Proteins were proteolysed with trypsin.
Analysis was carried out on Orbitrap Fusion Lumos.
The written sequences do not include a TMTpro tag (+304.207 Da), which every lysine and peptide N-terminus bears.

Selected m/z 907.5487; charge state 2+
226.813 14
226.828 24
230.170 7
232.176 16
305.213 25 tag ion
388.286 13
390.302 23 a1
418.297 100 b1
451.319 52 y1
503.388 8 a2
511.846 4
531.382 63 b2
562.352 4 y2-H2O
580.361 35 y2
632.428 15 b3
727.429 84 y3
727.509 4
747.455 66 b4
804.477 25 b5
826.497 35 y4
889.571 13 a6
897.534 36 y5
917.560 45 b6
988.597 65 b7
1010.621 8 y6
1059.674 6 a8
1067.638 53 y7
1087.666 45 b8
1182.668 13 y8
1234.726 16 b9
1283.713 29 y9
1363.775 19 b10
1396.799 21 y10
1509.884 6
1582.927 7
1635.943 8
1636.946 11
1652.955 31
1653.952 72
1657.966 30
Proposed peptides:
1. LITDGLAVFEK | 99%
Mods: only the fixed ones
Elemental formula: C72[13C]14H142N14[15N]4O23
Calculated mass: 1813.0846 Da
Precursor error: -1.0 ppm
Explained intensity: 79%
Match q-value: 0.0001
Observed mass: 1813.083 Da
Order not shown by the fragments: none